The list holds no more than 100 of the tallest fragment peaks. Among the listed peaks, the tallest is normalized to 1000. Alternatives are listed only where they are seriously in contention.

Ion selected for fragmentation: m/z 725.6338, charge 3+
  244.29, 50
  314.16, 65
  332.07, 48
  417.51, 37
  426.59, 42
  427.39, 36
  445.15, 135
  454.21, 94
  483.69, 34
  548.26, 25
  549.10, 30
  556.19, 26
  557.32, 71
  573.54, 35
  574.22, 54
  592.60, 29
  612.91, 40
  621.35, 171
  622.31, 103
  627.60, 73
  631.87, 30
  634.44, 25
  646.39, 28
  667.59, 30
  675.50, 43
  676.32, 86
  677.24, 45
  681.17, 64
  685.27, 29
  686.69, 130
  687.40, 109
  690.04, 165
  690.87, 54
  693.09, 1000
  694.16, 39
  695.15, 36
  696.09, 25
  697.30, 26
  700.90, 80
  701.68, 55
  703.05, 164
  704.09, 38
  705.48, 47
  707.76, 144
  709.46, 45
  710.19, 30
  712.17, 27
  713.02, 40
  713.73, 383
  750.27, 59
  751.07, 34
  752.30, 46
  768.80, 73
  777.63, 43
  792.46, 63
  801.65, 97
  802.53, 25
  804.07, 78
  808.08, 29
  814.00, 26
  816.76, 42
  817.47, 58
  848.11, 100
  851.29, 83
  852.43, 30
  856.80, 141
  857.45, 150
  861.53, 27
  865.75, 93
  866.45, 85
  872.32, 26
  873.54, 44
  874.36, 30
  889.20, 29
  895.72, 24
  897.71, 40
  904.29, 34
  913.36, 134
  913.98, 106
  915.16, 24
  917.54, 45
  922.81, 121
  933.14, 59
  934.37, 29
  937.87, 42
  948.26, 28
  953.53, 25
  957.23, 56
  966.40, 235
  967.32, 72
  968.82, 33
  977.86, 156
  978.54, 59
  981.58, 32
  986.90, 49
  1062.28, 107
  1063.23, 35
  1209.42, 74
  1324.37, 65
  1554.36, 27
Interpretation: DSEIEETEEFDTES(ph)PLPK (0.98)
PTMs: phosphorylation on S14 | Theoretical neutral mass: 2173.8828 Da | Precursor mass error: -1.5 ppm | Explained intensity: 53% | Bonds covered: 13 of 17 | Residues whose order the peaks leave open: D1-S2, P15-K18
Peaks accounted for:
332.07: b3
445.15: b4
454.21: y4
556.19: b5-18
574.22: b5
621.35: y5
685.27: b6-18
686.69: y11^2
693.09: precursor-98^3
703.05: b6
704.09: b6 isotope
713.73: b12^2
750.27: y6
752.30: y13-98^2
801.65: y13^2
816.76: y14-98^2
851.29: y7
852.43: y7 isotope
856.80: y14-18^2
865.75: y14^2
913.36: y15-18^2
922.81: y15^2
933.14: b8
937.87: y16-98^2
966.40: y8 or b16^2
977.86: y16-18^2
986.90: y16^2
1062.28: b9
1063.23: b9 isotope
1209.42: b10
1324.37: b11

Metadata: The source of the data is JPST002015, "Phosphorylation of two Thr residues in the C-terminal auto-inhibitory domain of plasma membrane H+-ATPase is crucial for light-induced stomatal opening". Biological source: Arabidopsis thaliana. Sample conditions: material: guard cell protoplasts; extract: phosphopeptides (HAMMOC enrichment). Proteolysis was carried out with trypsin. Instrument of acquisition: LTQ Orbitrap. Expect fragment mass errors of up to 0.5 m/z.